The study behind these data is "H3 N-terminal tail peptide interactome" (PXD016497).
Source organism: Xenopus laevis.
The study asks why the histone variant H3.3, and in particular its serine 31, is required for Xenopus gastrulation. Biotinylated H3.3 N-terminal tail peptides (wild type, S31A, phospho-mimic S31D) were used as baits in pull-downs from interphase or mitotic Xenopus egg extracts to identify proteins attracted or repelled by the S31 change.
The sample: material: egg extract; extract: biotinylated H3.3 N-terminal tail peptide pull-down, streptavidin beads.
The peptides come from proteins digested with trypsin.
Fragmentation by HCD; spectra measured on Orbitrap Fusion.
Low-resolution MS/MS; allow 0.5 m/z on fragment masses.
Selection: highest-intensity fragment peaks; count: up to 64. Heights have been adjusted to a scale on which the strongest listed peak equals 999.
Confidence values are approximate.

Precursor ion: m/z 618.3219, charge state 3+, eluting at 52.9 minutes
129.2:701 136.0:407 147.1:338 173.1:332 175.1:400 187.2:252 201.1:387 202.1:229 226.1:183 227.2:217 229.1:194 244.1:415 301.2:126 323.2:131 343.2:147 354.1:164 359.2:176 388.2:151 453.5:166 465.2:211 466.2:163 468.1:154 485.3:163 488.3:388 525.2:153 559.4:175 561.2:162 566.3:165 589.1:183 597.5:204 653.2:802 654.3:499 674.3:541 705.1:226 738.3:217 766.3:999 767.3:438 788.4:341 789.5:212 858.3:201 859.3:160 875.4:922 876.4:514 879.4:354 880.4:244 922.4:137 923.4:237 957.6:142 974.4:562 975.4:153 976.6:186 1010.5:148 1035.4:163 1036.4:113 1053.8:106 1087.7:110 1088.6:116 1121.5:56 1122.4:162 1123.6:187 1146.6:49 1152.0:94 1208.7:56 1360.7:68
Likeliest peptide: DHSQGAGIIVSNGESILR
P(correct): 99%
Mods: none | Molecular formula: C77H129N25O28 | Explained intensity: 47% | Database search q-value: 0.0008 | Neutral mass: 1851.944 Da | Residues the ladder does not order: D1-Q4, A6-G7, G13-E14
Fragment annotation: 175.1 y1, 201.1 y3^2, 468.1 b4, 488.3 y4, 525.2 b5, 653.2 b7, 674.3 y6, 738.3 a8, 766.3 b8, 767.3 b8 iso1, 788.4 y7, 789.5 y7 iso1, 875.4 y8, 876.4 y8 iso1, 879.4 b9, 880.4 b9 iso1, 974.4 y9, 975.4 y9 iso1, 1087.7 y10, 1208.7 a13